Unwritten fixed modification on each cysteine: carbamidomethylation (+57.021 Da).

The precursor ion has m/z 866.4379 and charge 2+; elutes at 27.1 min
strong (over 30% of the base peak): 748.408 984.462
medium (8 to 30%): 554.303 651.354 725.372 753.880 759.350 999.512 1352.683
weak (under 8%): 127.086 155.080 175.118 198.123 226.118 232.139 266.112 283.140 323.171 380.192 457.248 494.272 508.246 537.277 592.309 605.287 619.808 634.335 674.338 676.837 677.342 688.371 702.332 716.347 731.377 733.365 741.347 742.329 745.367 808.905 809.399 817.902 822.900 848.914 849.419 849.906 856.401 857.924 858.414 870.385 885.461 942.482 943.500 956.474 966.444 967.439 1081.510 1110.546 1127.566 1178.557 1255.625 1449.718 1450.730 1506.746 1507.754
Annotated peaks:
ion	m/z
y1	175.118
y2	232.139
y4	457.248
y5	554.303
y6	651.354
y7	748.408
y8	885.461
y9	942.482
y10	999.512
y11	1127.566
y12	1255.625
y13	1352.683
y13²⁺	676.837
y14	1449.718
y14²⁺	725.372
y15	1506.746
y15²⁺	753.880
y16²⁺	817.902
b2	226.118
b3	283.140
b4	380.192
b7	733.365
b10	984.462
b11	1081.510
b12	1178.557
y5-NH3	537.277
y6-NH3	634.335
y7-NH3	731.377
y11-NH3	1110.546
y12-NH3²⁺	619.808
y15-NH3²⁺	745.367
y16-NH3²⁺	809.399
b3-NH3	266.112
b7-NH3	716.347
b10-H2O	966.444
b10-NH3	967.439
a2	198.123
parent-NH3²⁺	857.924
int(GP-CO)	127.086
int(GP)	155.080
int(PPQ)	323.171
int(PPQQG)	508.246
y14 M+1	1450.730
y15 M+1	1507.754
Possible identities:
1) PQGPPQQGGHPPPPQGR: fairly confident, 90%
Modifications: none | Molecular formula: C75H114N26O22 | Monoisotopic mass: 1730.8601 Da | Share of listed intensity explained: 83% | Bonds covered: 15 of 16 | Neutral mass: 1730.861 Da | Residues whose order the peaks leave open: P14-Q15

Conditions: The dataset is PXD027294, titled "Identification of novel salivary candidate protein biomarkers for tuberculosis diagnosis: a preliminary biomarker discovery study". Organism: Homo sapiens. Saliva from people presenting with symptoms suggestive of tuberculosis was profiled by label-free shotgun proteomics to find candidate diagnostic protein biomarkers. Eleven confirmed TB cases were age-matched with eleven patients with other respiratory diseases, and pooled TB and non-TB samples were also run. The sample: material: saliva. Protease for the digest: trypsin. Acquisition details: instrument Q Exactive, fragmentation HCD.